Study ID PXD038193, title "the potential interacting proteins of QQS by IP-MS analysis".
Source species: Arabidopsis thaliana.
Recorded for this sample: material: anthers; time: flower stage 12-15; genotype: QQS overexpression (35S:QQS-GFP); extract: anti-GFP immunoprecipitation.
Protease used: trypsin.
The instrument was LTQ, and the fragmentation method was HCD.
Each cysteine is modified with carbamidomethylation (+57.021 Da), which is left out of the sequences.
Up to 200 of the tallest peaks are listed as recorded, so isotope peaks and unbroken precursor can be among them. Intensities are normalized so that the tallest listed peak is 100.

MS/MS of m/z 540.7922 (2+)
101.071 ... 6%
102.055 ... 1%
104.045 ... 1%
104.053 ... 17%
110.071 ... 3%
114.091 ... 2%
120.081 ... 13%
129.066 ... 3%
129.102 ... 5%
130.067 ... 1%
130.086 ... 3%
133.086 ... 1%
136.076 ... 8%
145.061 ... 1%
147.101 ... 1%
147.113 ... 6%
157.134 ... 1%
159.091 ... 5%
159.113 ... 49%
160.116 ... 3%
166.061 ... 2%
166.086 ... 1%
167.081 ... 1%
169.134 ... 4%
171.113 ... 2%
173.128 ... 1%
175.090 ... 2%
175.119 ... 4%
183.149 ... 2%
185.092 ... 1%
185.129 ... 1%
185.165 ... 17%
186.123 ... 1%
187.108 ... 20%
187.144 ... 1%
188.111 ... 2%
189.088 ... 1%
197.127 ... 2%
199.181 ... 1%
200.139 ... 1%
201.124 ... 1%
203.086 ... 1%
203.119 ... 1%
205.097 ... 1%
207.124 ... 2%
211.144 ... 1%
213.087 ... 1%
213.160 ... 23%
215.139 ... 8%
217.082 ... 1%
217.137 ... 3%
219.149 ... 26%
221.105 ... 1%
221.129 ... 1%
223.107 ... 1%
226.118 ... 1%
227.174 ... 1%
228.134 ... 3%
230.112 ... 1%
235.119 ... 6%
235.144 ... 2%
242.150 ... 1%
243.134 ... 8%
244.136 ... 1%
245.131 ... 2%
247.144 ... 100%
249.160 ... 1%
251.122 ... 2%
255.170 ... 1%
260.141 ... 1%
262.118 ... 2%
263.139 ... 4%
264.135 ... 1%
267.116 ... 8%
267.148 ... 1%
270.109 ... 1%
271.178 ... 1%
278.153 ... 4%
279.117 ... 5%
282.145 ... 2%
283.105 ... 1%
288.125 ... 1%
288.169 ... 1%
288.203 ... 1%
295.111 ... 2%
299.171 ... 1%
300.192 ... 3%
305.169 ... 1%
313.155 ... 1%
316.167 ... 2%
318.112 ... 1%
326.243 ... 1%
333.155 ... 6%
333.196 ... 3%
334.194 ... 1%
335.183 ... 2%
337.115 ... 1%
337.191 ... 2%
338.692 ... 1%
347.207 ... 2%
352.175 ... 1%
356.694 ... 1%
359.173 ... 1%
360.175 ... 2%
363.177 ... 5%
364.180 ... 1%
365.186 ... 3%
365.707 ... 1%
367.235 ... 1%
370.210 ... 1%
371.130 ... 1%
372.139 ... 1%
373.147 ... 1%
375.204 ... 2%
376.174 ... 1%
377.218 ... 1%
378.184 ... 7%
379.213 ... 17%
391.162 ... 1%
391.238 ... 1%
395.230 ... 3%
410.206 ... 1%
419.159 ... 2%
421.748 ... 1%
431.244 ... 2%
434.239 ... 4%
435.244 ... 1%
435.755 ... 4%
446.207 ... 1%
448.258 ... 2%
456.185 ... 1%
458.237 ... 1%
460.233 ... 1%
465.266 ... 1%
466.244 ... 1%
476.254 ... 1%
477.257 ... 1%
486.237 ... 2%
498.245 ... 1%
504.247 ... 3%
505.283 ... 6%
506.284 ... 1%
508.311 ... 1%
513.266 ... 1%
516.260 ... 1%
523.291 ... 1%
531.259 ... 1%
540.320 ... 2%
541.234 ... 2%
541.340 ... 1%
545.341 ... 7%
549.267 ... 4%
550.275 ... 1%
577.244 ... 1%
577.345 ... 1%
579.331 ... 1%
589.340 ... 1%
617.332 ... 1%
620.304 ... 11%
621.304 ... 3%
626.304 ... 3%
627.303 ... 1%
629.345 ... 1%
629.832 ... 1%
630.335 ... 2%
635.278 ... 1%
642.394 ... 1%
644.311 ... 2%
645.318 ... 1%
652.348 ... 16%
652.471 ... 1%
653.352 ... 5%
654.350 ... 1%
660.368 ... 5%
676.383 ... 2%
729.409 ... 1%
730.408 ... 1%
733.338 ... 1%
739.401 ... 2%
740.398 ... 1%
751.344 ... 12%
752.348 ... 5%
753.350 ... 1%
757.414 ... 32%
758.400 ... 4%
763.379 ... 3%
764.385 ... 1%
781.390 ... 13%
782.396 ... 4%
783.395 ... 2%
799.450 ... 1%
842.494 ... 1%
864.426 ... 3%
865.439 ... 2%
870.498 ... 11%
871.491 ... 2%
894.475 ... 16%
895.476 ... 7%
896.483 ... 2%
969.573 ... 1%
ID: SVIEFGGLMK (99%)
Elemental formula: C49H81N11O14S | Precursor mass error: +1.2 ppm | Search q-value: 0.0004 | Specificity: one end was not made by the enzyme | Residues the ladder does not order: S1-V2
Identified fragments: 102.06 (immonium E); 104.05 (immonium M); 120.08 (immonium F); 129.10 (y1-18); 130.09 (y1-17); 147.11 (y1); 159.11 (a2); 160.12 (a2 M+1); 187.11 (b2); 188.11 (b2 M+1); 228.13 (GGL internal); 260.14 (y2-18); 262.12 (FGG internal); 278.15 (y2); 300.19 (b3); 359.17 (GGLM internal); 375.20 (FGGL internal); 391.16 (EFGG internal); 391.24 (y3); 448.26 (y4); 505.28 (y5); 506.28 (y5 M+1); 652.35 (y6); 653.35 (y6 M+1); 654.35 (y6 M+2); 763.38 (y7-18); 764.39 (y7-18 M+1); 781.39 (y7); 782.40 (y7 M+1); 783.40 (y7 M+2); 894.48 (y8); 895.48 (y8 M+1); 896.48 (y8 M+2)